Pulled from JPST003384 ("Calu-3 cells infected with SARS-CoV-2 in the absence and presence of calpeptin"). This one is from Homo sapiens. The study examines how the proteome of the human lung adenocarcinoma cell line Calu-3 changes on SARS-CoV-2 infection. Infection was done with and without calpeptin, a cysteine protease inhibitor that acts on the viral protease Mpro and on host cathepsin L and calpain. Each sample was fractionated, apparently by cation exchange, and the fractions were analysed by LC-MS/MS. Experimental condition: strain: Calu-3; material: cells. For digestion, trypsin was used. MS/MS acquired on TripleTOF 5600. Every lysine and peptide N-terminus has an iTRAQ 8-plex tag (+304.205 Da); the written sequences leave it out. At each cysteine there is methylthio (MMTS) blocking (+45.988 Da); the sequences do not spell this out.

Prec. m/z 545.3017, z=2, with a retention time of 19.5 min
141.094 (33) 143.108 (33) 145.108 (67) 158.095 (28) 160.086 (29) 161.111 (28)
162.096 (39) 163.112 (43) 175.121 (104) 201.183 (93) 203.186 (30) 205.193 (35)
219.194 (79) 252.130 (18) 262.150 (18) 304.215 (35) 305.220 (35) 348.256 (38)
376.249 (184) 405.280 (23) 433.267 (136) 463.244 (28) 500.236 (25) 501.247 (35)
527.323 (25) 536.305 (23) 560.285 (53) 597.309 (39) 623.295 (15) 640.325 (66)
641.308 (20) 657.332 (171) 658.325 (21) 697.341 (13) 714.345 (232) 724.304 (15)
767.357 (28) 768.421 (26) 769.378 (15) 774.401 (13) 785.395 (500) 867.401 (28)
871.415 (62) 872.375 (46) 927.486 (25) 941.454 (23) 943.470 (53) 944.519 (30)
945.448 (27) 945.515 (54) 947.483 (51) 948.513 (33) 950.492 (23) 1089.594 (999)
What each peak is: 175.121 -> y(1) +R; 262.150 -> y(2) +S; 560.285 -> y(6); 657.332 -> y(7) +P; 714.345 -> y(8) +G; 376.249 -> b(1) +A; 433.267 -> b(2) +G; 158.095 -> y(1)-NH3; 348.256 -> a(1); 405.280 -> a(2); 536.305 -> precursor-H2O^2; 1089.594 -> precursor
Rank 1: AGPPGGSSR
Match confidence: almost certain, 98%
Alternatives: none in contention
Modified residues: only the fixed ones | Monoisotopic mass: 1088.5881 Da | Precursor error: +0.7 ppm | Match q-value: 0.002 | Source protein: Cleavage and polyadenylation specificity factor subunit 6 (CPSF6, Q16630) | Location: 186-194 | Precursor neutral mass: 1088.589 Da | Order not shown by the fragments: P4-S7